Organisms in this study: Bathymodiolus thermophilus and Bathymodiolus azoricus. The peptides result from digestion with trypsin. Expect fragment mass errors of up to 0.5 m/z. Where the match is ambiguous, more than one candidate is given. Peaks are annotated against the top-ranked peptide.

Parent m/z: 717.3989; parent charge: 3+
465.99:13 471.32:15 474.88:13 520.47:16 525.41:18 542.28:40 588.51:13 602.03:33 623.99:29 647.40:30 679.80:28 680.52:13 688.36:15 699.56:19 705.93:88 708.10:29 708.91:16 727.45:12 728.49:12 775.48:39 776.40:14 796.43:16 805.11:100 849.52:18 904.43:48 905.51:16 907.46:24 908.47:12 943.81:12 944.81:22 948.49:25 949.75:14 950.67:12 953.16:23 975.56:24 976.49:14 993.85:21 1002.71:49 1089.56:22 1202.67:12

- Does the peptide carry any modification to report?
  No reportable modification.

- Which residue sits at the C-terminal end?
  K, that is, lysine.

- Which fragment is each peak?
  - y6, 647.40
- y7 +Q, 775.48
- y8 +E, 904.43
- y9 +A, 975.56
- y10 +N, 1089.56
- y11 +L, 1202.67
- y11++, 602.03
- y13++ +LV, 708.10
- y15++ +PP, 805.11
- b5, 542.28
- b8 +PPL, 849.52
- b9 +V, 948.49
- b9++, 474.88
- b11++ +LN, 588.51
- b12++ +A, 623.99
- b13++ +E, 688.36
- b18++, 953.16
- b19++ +V, 1002.71
- y7 iso1, 776.40
- y8 iso1, 905.51
- y9 iso1, 976.49

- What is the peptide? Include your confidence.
  AKDNLPPLVLNAEQTNSVVK, firm

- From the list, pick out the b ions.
  b5, b8, b9, b11, b12, b13, b18 and b19.